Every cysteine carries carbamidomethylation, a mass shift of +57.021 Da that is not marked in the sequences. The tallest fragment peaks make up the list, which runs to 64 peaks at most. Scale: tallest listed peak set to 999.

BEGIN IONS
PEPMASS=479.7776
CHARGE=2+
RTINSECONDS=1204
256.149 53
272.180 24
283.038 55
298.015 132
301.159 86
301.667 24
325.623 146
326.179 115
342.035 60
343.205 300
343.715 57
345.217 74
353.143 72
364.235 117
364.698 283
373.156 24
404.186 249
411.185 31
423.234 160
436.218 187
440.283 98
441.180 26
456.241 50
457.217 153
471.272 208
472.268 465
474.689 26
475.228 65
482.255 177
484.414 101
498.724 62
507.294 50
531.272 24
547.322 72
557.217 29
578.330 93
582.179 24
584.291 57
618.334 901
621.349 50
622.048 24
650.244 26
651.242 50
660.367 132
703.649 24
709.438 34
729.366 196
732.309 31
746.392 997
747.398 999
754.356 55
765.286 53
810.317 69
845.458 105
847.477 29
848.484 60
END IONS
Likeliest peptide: LVQFQAPR
Conf.: 0.99
Could also be: none in contention
Mods: none
Mass error: +1.1 ppm
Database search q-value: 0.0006
Ion assignments: {"301.159": "y5-NH3 2+", "326.179": "y3-NH3", "343.205": "y3", "423.234": "y7 2+", "471.272": "y4", "475.228": "internal QFQA", "618.334": "y5", "729.366": "y6-NH3", "746.392": "y6", "845.458": "y7"}

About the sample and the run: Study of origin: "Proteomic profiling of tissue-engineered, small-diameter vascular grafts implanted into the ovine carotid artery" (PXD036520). Sample origin: Ovis aries. Proteomic profiling of biodegradable small-diameter tissue-engineered vascular grafts explanted from the sheep carotid artery after long-term implantation, to find molecular signatures of graft remodelling or failure. Grafts are compared with intact contralateral carotid arteries from the same animals. Digestion of the proteins employed trypsin. Acquired on timsTOF Pro.